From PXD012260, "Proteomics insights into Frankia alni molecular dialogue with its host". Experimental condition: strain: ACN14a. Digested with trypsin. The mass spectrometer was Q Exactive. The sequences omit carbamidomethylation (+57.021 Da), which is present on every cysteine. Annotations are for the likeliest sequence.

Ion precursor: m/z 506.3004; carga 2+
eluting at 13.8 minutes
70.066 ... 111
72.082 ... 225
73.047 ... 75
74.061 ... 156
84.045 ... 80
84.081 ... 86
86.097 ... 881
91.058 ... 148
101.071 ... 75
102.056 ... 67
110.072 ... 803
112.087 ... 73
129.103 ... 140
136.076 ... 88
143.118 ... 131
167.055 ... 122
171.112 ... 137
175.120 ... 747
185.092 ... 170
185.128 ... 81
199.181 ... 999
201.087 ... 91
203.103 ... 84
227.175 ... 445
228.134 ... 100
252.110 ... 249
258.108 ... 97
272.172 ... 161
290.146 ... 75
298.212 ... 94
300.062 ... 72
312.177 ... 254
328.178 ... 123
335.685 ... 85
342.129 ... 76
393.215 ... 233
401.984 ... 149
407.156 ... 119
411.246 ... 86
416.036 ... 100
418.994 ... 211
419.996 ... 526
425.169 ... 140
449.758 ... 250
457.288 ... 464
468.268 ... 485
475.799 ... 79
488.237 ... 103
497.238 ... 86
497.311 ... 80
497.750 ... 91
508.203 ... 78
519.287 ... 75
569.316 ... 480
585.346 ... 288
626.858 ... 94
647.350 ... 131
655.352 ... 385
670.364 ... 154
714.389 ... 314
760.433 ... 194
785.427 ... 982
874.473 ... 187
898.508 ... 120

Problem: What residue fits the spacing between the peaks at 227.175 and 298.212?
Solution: Gap: 71.037 | Match: alanine (A) | Residue mass: 71.037

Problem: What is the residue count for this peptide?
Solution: 9 residues in total.

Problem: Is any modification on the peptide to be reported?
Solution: Modifications to report: none.

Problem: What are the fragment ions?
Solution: 175.120 [y1 +R], 457.288 [y4 +PGK], 585.346 [y5 +Q], 714.389 [y6 +E], 785.427 [y7 +A], 393.215 [y7^2], 898.508 [y8 +L], 449.758 [y8^2], 227.175 [b2 +LL], 298.212 [b3 +A], 199.181 [a2], 185.128 [internal-LA], 201.087 [internal-AE], 258.108 [internal-EQ], 70.066 [imm(P)], 84.045 [imm(E-H2O)], 84.081 [imm(K-NH3)], 86.097 [imm(L/I)], 101.071 [imm(Q)], 102.056 [imm(E)], 112.087 [imm(R-NH3)]

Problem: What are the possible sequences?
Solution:
1. LLAEQPGKR | 0.99
Likely also present: HNIQSLSGR, charge 2, m/z 506.27; its peaks: 252.110 [b2], 519.287 [y5], 647.350 [y6], 760.433 [y7], 874.473 [y8]